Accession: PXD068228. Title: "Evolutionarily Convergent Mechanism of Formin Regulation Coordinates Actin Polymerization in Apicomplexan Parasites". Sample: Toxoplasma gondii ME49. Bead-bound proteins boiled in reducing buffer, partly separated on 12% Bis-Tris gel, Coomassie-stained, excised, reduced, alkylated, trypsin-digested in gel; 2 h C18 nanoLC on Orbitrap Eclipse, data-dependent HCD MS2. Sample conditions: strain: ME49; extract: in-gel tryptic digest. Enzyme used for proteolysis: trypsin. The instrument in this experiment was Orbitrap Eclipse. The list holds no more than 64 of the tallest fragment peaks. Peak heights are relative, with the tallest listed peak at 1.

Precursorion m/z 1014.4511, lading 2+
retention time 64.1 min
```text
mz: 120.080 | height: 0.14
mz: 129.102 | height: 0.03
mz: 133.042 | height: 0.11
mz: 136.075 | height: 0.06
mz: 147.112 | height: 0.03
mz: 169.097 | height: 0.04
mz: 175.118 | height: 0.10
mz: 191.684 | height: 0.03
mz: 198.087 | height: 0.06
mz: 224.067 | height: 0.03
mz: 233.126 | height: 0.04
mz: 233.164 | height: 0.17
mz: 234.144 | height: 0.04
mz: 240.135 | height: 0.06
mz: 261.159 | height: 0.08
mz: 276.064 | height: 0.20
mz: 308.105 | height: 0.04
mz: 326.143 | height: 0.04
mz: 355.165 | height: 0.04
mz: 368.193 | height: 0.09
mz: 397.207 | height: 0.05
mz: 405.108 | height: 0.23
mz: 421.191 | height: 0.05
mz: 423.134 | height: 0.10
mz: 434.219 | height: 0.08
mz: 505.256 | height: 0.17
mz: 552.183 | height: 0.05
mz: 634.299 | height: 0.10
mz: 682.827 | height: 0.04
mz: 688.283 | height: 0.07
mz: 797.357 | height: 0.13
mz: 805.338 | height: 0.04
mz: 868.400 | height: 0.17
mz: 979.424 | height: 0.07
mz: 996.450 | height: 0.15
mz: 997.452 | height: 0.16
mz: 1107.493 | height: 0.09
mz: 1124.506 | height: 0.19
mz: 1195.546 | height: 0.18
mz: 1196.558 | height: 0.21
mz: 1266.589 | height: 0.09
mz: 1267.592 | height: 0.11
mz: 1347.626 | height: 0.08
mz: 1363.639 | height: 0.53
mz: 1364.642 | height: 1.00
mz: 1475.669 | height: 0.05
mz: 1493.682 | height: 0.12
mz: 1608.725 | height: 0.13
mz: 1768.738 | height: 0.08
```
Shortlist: {"LFC(cam)DEPAAQQAYEAC(cam)VR": 0.99}
Mods: carbamidomethylation on C3 and carbamidomethylation on C15
Elemental formula: C86H130N24O29S2
Precursor error: -0.0 ppm
Explained intensity: 66%
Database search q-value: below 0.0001
Organism: Toxoplasma gondii
Interpreted peaks:
m/z 1363.639: y12
m/z 405.108: internal C(cam)DE
m/z 1196.558: y10 isotope
m/z 276.064: internal C(cam)D
m/z 1124.506: y9
m/z 1195.546: y10
m/z 233.164: a2
m/z 505.256: y4
m/z 868.400: y7
m/z 997.452: y8 isotope
m/z 996.450: y8
m/z 120.080: imm. F
m/z 797.357: y6
m/z 133.042: imm. C(cam)
m/z 1267.592: y11 isotope
m/z 634.299: y5
m/z 175.118: y1
m/z 423.134: internal FC(cam)D
m/z 1266.589: y11
m/z 368.193: internal PAAQ
m/z 1107.493: y9-NH3
m/z 434.219: y3
m/z 261.159: b2
m/z 979.424: y8-NH3
m/z 240.135: internal PAA
m/z 136.075: imm. Y
m/z 421.191: b3
m/z 1475.669: y13-NH3
m/z 169.097: internal PA
m/z 308.105: internal FC(cam)